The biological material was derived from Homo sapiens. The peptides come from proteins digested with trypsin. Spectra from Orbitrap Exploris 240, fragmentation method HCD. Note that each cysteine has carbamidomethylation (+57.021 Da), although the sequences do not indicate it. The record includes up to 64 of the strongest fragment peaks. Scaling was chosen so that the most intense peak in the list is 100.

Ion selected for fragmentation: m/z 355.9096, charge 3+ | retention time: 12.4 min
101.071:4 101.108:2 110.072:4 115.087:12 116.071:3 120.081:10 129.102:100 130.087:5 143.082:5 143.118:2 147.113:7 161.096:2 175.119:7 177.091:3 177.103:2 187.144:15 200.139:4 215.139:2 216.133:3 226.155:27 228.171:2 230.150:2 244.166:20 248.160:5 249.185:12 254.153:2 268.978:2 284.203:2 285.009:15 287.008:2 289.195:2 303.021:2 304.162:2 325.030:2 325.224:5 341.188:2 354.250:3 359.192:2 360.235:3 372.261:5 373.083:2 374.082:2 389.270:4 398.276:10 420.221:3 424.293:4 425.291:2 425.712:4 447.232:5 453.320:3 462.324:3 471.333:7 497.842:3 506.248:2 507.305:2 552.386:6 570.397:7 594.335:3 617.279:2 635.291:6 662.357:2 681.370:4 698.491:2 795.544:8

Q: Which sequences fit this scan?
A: AAKPKVVKPK
Estimated probability: 99%

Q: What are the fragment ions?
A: 129.102 (y1-H2O) | 226.155 (y2-H2O) | 244.166 (y2) | 115.087 (a2) | 398.276 (y7^2+) | 795.544 (y7) | 570.397 (y5) | 147.113 (y1) | 471.333 (y4) | 552.386 (int. PKVVK) | 372.261 (y3) | 143.082 (b2) | 325.224 (int. PKV) | 130.087 (y1-NH3) | 424.293 (int. PKVV) | 497.842 (y9^2+) | 354.250 (y3-H2O) | 453.320 (y4-H2O) | 462.324 (y8^2+) | 289.195 (b6-H2O^2+) | 698.491 (y6) | 101.108 (immonium K) | 254.153 (b3-NH3)